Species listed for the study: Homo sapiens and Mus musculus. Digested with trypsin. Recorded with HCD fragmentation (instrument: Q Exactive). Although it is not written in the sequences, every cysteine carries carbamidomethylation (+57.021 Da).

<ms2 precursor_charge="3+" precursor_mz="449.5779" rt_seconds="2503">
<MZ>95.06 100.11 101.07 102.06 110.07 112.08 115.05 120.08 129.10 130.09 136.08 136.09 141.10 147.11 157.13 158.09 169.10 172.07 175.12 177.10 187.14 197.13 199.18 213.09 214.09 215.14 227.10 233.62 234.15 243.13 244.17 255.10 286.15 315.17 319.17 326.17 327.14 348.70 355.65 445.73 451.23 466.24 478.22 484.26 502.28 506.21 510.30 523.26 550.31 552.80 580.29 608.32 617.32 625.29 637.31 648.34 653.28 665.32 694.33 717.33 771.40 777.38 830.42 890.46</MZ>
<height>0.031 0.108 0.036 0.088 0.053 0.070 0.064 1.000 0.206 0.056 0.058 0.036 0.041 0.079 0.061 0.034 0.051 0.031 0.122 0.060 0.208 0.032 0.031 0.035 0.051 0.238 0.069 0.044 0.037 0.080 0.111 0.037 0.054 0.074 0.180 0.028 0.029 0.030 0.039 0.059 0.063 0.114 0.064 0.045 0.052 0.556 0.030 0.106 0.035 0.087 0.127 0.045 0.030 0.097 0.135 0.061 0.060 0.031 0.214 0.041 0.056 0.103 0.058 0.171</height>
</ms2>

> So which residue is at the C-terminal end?
Lysine, symbol K.

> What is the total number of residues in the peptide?
Peptide length = 11 residues.

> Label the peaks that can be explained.
147.11 y1+ +K | 234.15 y2+ +S | 648.34 y5+ +ERE | 777.38 y6+ +E | 890.46 y7+ +L | 445.73 y7++ | 502.28 y8++ +L | 552.80 y9++ +T | 617.32 y10++ +E | 243.13 b2+ +LE | 129.10 y1-H2O+ | 130.09 y1-NH3+ | 608.32 y10-H2O++ | 326.17 b3-H2O+ | 484.26 b8-NH3++ | 215.14 a2+ | 102.06 imm(E)

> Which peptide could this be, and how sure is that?
* LETLLEERESK (confidence 0.99)

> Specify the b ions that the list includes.
b2.

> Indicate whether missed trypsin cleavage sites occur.
1, after R8.

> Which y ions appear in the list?
y1, y2, y5, y6, y7, y8, y9 and y10.